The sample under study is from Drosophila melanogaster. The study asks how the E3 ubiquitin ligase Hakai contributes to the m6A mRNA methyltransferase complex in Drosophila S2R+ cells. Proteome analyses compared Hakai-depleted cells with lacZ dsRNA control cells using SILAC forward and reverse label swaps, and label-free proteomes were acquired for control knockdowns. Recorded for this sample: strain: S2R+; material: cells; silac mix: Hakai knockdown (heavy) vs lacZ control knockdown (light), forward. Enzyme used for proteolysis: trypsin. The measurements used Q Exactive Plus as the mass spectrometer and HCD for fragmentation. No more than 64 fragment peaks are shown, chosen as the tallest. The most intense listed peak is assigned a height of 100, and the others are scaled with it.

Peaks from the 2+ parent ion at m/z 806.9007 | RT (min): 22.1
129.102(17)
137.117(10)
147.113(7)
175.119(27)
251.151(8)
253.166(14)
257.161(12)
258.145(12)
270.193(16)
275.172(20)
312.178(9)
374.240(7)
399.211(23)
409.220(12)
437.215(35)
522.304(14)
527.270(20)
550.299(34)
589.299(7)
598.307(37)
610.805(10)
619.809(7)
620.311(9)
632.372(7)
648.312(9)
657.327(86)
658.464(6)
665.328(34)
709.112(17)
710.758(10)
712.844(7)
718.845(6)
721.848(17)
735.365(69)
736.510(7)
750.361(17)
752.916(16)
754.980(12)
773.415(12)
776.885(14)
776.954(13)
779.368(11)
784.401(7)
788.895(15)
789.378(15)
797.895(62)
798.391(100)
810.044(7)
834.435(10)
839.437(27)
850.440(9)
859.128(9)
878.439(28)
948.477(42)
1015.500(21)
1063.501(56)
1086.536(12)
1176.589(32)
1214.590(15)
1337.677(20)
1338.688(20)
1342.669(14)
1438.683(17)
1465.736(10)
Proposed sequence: LGEHLDNVHAQSHR
How sure: 0.99
Modified residues: none
Molecular formula: C67H105N25O22
Error: +0.2 ppm
Explained intensity: 67%
Cleavages seen: 13 of 13
From protein: Protein misato (mst, O01939)
Species: Drosophila melanogaster
Observed mass: 1611.787 Da
Ions assigned: 175.119 = y(1); 312.178 = y(2); 399.211 = y(3); 527.270 = y(4); 598.307 = y(5); 735.365 = y(6); 834.435 = y(7); 948.477 = y(8); 1063.501 = y(9); 1176.589 = y(10); 657.327 = y(11) 2+; 721.848 = y(12) 2+; 750.361 = y(13) 2+; 437.215 = b(4); 550.299 = b(5); 665.328 = b(6); 779.368 = b(7); 878.439 = b(8); 1015.500 = b(9); 1086.536 = b(10); 1214.590 = b(11); 1438.683 = b(13); 712.844 = y(12)-H2O 2+; 409.220 = a(4); 522.304 = a(5); 850.440 = a(8); 797.895 = precursor-H2O 2+; 798.391 = precursor-NH3 2+; 251.151 = internal-HL